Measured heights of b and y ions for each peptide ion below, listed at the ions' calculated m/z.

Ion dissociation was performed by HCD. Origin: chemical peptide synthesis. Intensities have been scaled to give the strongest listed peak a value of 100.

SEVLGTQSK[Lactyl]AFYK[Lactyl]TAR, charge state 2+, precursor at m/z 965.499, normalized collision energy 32
175.119 24 y(1)
217.082 100 b(2)
246.156 15 y(2)
316.150 76 b(3)
347.204 22 y(3)
429.234 9 b(4)
486.256 7 b(5)
537.277 2 b(10)^2
547.320 15 y(4)
587.304 11 b(6)
710.383 33 y(5)
715.362 3 b(7)
751.386 1 y(12)^2
792.401 5 b(13)^2
857.452 30 y(6)
857.462 30 y(14)^2
928.489 64 y(7)
1128.605 28 y(8)
1215.637 41 y(9)
1343.695 51 y(10)
1444.743 6 y(11)
1501.765 35 y(12)
1614.849 6 y(13)

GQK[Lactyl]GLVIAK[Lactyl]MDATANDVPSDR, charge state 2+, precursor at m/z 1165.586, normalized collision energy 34
175.119 56 y(1)
186.087 15 b(2)
290.146 5 y(2)
377.178 4 y(3)
386.203 26 b(3)
443.225 9 b(4)
474.231 96 y(4)
556.309 14 b(5)
573.299 100 y(5)
655.377 9 b(6)
688.326 8 y(6)
768.461 2 b(7)
802.369 8 y(7)
873.406 9 y(8)
974.454 11 y(9)
1045.491 43 y(10)
1160.518 21 y(11)
1291.558 32 y(12)
1491.674 23 y(13)
1562.712 39 y(14)
1675.796 27 y(15)
1774.864 11 y(16)
1887.948 3 y(17)
1944.969 3 y(18)

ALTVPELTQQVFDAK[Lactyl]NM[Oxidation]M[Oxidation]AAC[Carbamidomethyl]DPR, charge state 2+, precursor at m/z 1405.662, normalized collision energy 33
175.119 10 y(1)
185.128 8 b(2)
272.172 100 y(2)
286.176 16 b(3)
1370.143 7 y(23)^2

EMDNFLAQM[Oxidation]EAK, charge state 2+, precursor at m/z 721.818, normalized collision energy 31
147.113 41 y(1)
218.150 22 y(2)
261.090 3 b(2)
347.193 11 y(3)
376.117 2 b(3)
403.707 1 y(7)^2
477.242 3 y(8)^2
494.228 11 y(4)
622.286 33 y(5)
637.229 9 b(5)
693.324 100 y(6)
750.313 1 b(6)
806.408 52 y(7)
953.476 22 y(8)
1067.519 14 y(9)
1096.444 1 b(9)
1182.546 8 y(10)
1313.586 1 y(11)

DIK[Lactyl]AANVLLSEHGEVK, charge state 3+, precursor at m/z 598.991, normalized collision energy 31
147.113 58 y(1)
215.121 14 b(3)^2
229.118 46 b(2)
246.181 49 y(2)
285.156 34 y(5)^2
286.158 16 b(5)^2
375.224 5 y(3)
392.714 3 b(7)^2
393.193 14 y(7)^2
429.234 54 b(3)
432.245 32 y(4)
449.735 9 y(8)^2
500.271 23 b(4)
506.277 4 y(9)^2
549.314 6 b(10)^2
555.811 2 y(10)^2
569.304 29 y(5)
571.309 20 b(5)
612.833 9 y(11)^2
613.835 1 b(11)^2
648.351 39 y(12)^2
682.364 8 b(12)^2
683.870 24 y(13)^2
685.352 12 b(6)
698.347 19 y(6)
783.928 34 y(14)^2
784.420 47 b(7)
785.379 100 y(7)
824.931 1 b(15)^2
898.463 80 y(8)
1010.588 1 b(9)
1011.547 63 y(9)
1110.615 13 y(10)
1224.658 6 y(11)
1226.663 3 b(11)
1295.695 12 y(12)
1366.733 3 y(13)